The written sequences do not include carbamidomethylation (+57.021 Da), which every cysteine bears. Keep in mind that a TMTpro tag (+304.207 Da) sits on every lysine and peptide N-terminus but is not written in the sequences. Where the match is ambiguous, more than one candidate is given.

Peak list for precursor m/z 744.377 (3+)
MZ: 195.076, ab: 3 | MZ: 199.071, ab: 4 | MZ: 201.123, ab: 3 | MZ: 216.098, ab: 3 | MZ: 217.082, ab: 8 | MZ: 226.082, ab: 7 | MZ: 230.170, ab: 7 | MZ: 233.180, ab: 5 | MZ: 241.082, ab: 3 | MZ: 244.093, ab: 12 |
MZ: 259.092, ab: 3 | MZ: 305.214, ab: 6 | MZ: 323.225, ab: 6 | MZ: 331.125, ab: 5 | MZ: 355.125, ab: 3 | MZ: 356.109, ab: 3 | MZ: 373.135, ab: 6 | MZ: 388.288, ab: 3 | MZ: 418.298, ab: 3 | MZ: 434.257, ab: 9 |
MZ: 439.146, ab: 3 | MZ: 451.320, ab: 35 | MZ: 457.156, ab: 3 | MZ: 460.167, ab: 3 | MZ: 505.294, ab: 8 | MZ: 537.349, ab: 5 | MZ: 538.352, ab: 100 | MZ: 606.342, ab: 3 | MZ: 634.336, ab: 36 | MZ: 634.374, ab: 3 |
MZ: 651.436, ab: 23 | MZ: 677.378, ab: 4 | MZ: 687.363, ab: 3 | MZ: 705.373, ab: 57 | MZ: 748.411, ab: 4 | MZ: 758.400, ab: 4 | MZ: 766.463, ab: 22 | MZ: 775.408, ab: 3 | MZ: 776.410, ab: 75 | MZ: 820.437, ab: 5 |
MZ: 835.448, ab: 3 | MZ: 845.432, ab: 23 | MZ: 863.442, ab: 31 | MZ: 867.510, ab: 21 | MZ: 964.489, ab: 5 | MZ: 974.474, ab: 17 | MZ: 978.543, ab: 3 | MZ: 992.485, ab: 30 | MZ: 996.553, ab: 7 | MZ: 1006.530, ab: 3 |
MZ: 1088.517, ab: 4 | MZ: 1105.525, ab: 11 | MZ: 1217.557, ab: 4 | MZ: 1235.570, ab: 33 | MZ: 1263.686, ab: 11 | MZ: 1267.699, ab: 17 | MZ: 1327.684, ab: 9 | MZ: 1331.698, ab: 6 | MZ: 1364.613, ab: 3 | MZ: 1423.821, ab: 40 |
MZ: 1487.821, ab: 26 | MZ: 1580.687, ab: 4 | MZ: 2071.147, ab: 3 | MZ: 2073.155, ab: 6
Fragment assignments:
199.07 int. SE-H2O
201.12 int. IS
216.10 int. EN-CO
217.08 int. SE
226.08 int. EN-H2O
241.08 int. EE-H2O
244.09 int. EN
259.09 int. EE
305.21 tag ion
331.13 int. SEN
355.13 int. ENE-H2O
373.14 int. ENE
434.26 b1
451.32 y1
460.17 int. SENE
505.29 b2
538.35 y2
606.34 a3
634.34 b3
651.44 y3
677.38 a4
687.36 b4-H2O
705.37 b4
748.41 a5
758.40 b5-H2O
766.46 y4
776.41 b5
835.45 a6
845.43 b6-H2O
863.44 b6
867.51 y5
964.49 a7
974.47 b7-H2O
978.54 y6-H2O
992.49 b7
996.55 y6
1088.52 b8-H2O
1217.56 b9-H2O
1235.57 b9
1364.61 b10
1580.69 b12
Best candidate: EAEAASENEETDISK
Chance of being right: 0.99
Alternatives: none
PTMs: only the fixed ones
Theoretical neutral mass: 2230.1098 Da
Matched intensity: 78%
Backbone bonds with an ion: 13 of 14
Protein: FRY like transcription coactivator (Fryl, D3ZQY4)
Organism: Rattus norvegicus
Order not shown by the fragments: N8-E9

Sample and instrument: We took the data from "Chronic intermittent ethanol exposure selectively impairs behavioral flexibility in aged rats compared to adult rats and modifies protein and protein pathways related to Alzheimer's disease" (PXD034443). The sample is from Rattus norvegicus. Experimental condition: material: hippocampus; time: aged (70 weeks old at start); tmt mix: ethanol gavage and water gavage rats; fraction: 24. Protease used: trypsin. Note that the instrument was Q Exactive HF.